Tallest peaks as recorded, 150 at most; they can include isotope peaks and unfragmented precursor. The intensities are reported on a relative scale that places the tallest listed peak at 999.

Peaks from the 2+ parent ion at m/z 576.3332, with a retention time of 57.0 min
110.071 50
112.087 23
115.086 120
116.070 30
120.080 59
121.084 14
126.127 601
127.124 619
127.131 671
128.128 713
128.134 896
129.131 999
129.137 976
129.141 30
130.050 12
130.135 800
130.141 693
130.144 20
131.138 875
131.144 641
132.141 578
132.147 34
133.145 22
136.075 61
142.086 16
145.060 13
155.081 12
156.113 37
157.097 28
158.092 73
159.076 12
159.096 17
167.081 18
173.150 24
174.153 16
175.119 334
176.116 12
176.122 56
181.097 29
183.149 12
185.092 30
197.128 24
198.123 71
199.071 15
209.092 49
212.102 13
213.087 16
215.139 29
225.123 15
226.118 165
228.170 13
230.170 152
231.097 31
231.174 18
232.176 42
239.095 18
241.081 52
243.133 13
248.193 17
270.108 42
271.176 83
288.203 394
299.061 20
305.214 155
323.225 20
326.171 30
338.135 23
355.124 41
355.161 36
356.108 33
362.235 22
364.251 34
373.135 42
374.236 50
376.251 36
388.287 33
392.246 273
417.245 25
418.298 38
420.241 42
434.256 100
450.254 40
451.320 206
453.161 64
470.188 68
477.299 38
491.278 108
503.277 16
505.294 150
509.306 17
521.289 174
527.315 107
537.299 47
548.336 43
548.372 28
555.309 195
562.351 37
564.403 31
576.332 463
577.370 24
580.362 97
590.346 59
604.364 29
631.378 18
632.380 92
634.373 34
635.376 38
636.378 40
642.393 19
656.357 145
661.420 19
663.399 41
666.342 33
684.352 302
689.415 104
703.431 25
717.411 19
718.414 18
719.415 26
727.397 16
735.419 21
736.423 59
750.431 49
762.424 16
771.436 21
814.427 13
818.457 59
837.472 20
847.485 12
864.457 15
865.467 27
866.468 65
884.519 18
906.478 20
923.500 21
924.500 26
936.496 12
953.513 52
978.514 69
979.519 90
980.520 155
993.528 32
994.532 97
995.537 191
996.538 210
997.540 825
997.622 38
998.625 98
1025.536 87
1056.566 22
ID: [TMTpro]-SEITELR [75%] / [TMTpro]-SELTELR [20%]
Mass alone cannot separate the I and L versions.
Peak labels (top candidate): imm(R-NH3) = 112.087, tag reporter = 126.127, tag reporter = 127.124, tag reporter = 127.131, tag reporter = 128.128, tag reporter = 128.134, tag reporter = 129.131, tag reporter = 129.137, tag reporter = 129.141, tag reporter = 130.135, tag reporter = 130.141, tag reporter = 130.144, tag reporter = 131.138, tag reporter = 131.144, tag reporter = 132.141, tag reporter = 132.147, tag reporter = 133.145, y1-NH3 = 158.092, y1-NH3 iso1 = 159.096, y1 = 175.119, y1 iso1 = 176.122, y2-NH3 = 271.176, y2 = 288.203, tag ion = 305.214, a1 = 364.251, b1 = 392.246, y3 = 417.245, b2-H2O = 503.277, b2 = 521.289, parent(2+) = 576.332, y5 = 631.378, b3 = 634.373, b4-H2O = 717.411, b4 = 735.419, b5 = 864.457

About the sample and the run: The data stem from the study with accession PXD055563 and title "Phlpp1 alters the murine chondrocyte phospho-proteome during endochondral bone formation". The sample was taken from Mus musculus. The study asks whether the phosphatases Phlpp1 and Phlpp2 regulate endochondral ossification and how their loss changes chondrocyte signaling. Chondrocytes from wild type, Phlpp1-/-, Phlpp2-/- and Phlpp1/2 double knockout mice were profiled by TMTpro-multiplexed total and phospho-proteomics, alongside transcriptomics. Recorded for this sample: material: chondrocytes; extract: total protein (unenriched); fraction: 05. Proteins were subjected to digestion with trypsin. Analysis was carried out on Orbitrap Fusion Lumos.